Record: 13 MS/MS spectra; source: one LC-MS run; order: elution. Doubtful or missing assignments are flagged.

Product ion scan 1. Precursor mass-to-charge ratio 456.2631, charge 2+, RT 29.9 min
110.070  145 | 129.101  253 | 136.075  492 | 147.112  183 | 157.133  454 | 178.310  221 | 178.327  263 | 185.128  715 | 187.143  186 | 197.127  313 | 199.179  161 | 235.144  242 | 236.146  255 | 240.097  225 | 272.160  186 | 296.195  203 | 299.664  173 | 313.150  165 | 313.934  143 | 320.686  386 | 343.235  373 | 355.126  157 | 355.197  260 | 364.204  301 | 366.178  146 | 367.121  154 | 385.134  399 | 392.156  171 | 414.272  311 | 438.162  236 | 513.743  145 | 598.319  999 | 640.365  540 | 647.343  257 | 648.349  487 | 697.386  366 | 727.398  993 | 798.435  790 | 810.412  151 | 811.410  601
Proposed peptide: IASPEAPVK - 0.95
Molecular formula: C41H70N10O13
Calculated mass: 910.5124 Da
Precursor mass error: -0.8 ppm
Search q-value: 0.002
Source protein: Proteophosphoglycan ppg4 (FGENESH: predicted gene_3.478, A0A0K3CG42)
Residues: 280-288
Taxon: Rhodotorula toruloides
Fragment ions: 147.112 = y1; 343.235 = y3; 414.272 = y4; 640.365 = y6; 320.686 = y6++; 727.398 = y7; 364.204 = y7++; 798.435 = y8; 185.128 = b2; 272.160 = b3; 129.101 = y1-H2O; 355.197 = y7-H2O++; 157.133 = a2; 197.127 = int PV

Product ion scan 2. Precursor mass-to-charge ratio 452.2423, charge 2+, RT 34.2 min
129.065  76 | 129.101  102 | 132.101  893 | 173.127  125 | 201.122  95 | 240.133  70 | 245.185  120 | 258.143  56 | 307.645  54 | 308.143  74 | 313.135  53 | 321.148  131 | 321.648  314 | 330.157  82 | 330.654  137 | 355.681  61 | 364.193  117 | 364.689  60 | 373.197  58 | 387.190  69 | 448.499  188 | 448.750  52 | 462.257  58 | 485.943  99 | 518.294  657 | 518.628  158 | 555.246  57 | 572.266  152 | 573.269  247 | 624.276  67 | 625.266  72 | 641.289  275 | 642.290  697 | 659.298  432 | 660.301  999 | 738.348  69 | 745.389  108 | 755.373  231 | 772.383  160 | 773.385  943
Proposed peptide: KEEGQSLI - 0.80
Fragment ions: 132.101 = y1; 245.185 = y2; 258.143 = b2; 387.190 = b3; 572.266 = b5; 659.298 = b6; 330.157 = b6++; 772.383 = b7; 240.133 = b2-H2O; 555.246 = b5-NH3; 641.289 = b6-H2O; 321.148 = b6-H2O++

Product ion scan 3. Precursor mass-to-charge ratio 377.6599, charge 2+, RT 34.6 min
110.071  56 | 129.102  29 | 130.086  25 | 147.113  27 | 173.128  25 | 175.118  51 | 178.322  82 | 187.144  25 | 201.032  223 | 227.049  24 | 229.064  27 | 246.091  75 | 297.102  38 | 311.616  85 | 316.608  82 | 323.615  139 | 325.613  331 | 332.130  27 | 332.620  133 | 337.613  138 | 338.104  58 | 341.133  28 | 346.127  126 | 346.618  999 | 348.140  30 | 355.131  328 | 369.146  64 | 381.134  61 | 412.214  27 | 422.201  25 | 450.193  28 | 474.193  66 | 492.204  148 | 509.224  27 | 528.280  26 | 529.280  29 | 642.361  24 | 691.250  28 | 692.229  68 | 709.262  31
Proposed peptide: no reliable match

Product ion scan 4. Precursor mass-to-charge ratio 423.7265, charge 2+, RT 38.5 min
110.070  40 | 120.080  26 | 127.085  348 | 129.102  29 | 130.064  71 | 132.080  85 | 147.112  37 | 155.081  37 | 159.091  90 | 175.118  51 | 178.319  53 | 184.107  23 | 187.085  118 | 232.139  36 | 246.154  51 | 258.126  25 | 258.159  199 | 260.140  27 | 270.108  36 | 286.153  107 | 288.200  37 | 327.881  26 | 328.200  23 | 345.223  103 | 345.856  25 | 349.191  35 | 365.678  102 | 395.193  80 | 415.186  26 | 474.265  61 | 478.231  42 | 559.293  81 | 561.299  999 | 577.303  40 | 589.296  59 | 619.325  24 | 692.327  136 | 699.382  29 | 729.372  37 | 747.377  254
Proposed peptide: VWSELGR - 0.95
Molecular formula: C38H59N11O11
Calculated mass: 845.4396 Da
Precursor mass error: -1.3 ppm
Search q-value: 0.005
Fragment ions: 175.118 = y1; 232.139 = y2; 345.223 = y3; 474.265 = y4; 561.299 = y5; 747.377 = y6; 286.153 = b2; 328.200 = y3-NH3; 365.678 = y6-NH3++; 258.159 = a2; 159.091 = imm W

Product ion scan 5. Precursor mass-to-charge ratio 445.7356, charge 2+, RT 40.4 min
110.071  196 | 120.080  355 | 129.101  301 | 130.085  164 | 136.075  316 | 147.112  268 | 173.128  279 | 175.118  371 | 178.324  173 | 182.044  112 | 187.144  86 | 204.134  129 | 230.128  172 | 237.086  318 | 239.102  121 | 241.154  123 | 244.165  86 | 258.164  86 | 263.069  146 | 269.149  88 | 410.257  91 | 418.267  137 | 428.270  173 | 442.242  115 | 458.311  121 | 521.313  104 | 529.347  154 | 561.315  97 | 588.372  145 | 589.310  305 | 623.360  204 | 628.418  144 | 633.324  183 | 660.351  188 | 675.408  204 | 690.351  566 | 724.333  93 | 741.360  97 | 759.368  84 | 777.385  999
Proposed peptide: LSTC[Nethylmaleimide]TLK - 0.85
Molecular formula: C38H67N9O13S
Calculated mass: 889.4579 Da
Precursor mass error: -1.4 ppm
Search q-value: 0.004
Fragment ions: 147.112 = y1; 589.310 = y4; 690.351 = y5; 777.385 = y6; 129.101 = y1-H2O; 130.085 = y1-NH3; 759.368 = y6-H2O; 173.128 = a2
Probable second peptide in the scan: SRPTFASGIATVK, 3+, precursor 445.58. Ions: 418.267 = y4; 442.242 = b4; 588.372 = y6; 660.351 = b6; 675.408 = y7

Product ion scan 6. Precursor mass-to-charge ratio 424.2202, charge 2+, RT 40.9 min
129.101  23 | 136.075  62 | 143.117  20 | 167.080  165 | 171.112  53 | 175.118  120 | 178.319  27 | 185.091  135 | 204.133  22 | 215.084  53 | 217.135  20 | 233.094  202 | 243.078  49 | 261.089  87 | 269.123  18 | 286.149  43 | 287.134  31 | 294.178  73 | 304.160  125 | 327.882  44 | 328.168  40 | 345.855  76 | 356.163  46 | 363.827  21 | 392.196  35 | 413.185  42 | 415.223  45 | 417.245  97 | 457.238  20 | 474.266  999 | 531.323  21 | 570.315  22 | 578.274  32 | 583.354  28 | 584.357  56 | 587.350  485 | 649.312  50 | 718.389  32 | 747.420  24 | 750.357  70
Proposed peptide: EMIGLER - 0.95
Molecular formula: C35H62N10O12S
Calculated mass: 846.4269 Da
Precursor mass error: -1.3 ppm
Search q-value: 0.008
Fragment ions: 175.118 = y1; 304.160 = y2; 417.245 = y3; 474.266 = y4; 587.350 = y5; 294.178 = y5++; 718.389 = y6; 261.089 = b2; 286.149 = y2-H2O; 287.134 = y2-NH3; 457.238 = y4-NH3; 243.078 = b2-H2O; 356.163 = b3-H2O; 413.185 = b4-H2O; 233.094 = a2; 143.117 = int IG-CO; 171.112 = int IG

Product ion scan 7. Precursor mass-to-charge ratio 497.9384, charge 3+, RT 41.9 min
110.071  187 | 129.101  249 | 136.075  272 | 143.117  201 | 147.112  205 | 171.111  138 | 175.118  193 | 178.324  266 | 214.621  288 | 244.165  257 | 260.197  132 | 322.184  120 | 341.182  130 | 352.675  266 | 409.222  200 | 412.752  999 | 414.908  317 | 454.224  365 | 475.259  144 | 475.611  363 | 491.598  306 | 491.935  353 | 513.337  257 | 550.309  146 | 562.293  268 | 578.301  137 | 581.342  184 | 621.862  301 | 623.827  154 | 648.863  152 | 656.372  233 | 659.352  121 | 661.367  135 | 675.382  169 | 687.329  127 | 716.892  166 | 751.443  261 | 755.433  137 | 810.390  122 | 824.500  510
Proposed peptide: RRDFELLSASAAR - 0.95
Molecular formula: C63H106N22O20
Calculated mass: 1490.7954 Da
Precursor mass error: -1.3 ppm
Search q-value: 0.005
Fragment ions: 175.118 = y1; 475.259 = y5; 562.293 = y6; 675.382 = y7; 214.621 = b3++; 352.675 = b5++; 409.222 = b6++; 623.827 = b11++; 659.352 = b12++; 687.329 = b5-NH3; 491.935 = p-H2O+++

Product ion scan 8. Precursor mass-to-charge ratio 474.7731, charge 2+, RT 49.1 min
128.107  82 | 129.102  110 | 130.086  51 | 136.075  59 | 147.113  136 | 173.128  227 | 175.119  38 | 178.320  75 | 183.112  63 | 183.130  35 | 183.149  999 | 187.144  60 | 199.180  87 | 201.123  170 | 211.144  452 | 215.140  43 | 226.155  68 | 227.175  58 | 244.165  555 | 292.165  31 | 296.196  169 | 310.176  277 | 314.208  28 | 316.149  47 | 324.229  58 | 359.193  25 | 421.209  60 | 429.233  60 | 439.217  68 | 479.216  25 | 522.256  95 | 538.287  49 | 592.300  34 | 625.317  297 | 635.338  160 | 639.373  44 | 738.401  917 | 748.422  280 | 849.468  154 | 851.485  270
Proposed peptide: VTLIYDPK - 0.99
Molecular formula: C45H73N9O13
Calculated mass: 947.5328 Da
Precursor mass error: -1.2 ppm
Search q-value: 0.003
Source protein: P-loop containing nucleoside triphosphate hydrolase protein (FGENESH: predicted gene_1.562, A0A0K3CC16)
Residues: 158-165
Taxon: Rhodotorula toruloides
Fragment ions: 147.113 = y1; 244.165 = y2; 359.193 = y3; 522.256 = y4; 635.338 = y5; 748.422 = y6; 849.468 = y7; 201.123 = b2; 314.208 = b3; 129.102 = y1-H2O; 130.086 = y1-NH3; 226.155 = y2-H2O; 183.112 = b2-H2O; 296.196 = b3-H2O; 173.128 = a2; 136.075 = imm Y
Probable second peptide in the scan: PIISVEYK, 2+, precursor 474.77. Ions: 211.144 = b2; 310.176 = y2; 324.229 = b3; 439.217 = y3; 538.287 = y4; 625.317 = y5; 639.373 = b6; 738.401 = y6; 851.485 = y7

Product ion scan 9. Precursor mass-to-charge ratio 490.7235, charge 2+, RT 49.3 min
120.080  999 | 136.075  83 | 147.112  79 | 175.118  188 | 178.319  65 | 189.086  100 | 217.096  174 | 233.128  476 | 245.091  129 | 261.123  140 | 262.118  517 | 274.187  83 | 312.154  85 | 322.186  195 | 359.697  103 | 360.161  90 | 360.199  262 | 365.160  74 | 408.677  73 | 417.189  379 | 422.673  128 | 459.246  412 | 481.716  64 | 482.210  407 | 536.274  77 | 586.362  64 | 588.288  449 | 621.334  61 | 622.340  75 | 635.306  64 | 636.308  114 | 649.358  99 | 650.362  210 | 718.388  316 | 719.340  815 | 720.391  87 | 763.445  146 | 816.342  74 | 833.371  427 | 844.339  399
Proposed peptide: unassigned

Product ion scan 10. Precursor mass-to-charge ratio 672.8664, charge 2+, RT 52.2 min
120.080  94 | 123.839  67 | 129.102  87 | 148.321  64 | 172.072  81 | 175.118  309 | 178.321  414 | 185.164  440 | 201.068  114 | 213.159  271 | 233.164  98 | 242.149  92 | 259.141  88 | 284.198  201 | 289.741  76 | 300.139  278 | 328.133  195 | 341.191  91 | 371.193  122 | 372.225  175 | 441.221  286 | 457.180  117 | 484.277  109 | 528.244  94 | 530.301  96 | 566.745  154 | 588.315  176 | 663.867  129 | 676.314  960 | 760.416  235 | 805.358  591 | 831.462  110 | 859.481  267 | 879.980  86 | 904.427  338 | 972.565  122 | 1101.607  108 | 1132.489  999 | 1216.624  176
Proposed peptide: KDEIVANTLWR - 0.98
Molecular formula: C60H97N17O18
Calculated mass: 1343.7197 Da
Precursor mass error: -1.1 ppm
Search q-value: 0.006
Fragment ions: 175.118 = y1; 760.416 = y6; 859.481 = y7; 972.565 = y8; 1101.607 = y9; 1216.624 = y10; 663.867 = p-H2O++

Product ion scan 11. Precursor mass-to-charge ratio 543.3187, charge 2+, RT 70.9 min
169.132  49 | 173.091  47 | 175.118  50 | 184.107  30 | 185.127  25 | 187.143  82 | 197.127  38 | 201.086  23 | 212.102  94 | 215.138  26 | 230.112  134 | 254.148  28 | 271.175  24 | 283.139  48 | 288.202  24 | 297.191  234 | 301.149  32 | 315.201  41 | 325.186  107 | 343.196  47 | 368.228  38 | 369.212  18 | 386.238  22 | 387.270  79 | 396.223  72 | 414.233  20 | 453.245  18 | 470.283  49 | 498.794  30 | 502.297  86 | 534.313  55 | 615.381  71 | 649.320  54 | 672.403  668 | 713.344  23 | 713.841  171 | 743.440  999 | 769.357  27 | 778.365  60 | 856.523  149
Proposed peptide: QTIPVVSVSR - 0.35
Fragment ions: 175.118 = y1; 743.440 = y7; 856.523 = y8; 230.112 = b2; 343.196 = b3; 470.283 = y9-H2O++; 212.102 = b2-H2O; 325.186 = b3-H2O; 315.201 = a3; 534.313 = p-H2O++; 169.132 = int PV-CO; 187.143 = int TI-CO; 197.127 = int PV; 215.138 = int TI

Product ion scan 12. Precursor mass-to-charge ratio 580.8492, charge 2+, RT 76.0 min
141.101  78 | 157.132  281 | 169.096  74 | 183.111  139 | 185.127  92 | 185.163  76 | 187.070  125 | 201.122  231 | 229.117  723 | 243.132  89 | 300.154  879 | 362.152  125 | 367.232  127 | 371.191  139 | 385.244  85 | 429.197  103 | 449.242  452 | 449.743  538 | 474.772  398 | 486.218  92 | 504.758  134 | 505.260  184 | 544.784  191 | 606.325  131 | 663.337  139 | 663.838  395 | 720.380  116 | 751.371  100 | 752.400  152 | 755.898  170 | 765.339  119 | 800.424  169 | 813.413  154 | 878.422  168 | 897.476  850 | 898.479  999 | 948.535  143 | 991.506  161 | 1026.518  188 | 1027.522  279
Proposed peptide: no confident match

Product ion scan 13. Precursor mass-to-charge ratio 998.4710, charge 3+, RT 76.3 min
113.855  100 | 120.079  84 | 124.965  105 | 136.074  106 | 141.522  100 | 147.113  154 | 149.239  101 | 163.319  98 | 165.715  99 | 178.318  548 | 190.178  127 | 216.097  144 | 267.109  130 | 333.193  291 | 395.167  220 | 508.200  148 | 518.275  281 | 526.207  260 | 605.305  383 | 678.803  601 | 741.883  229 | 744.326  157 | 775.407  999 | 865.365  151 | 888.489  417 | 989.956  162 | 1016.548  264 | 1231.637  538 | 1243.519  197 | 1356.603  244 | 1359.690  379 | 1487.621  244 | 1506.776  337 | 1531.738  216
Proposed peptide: no peptide assigned

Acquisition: Organisms in this study: Yarrowia lipolytica and Rhodotorula toruloides. Experimental condition: strain: IFO0880; material: cells; method: label-free data-dependent acquisition, Orbitrap Fusion Lumos. Proteolysis was carried out with trypsin. Fragmented by HCD.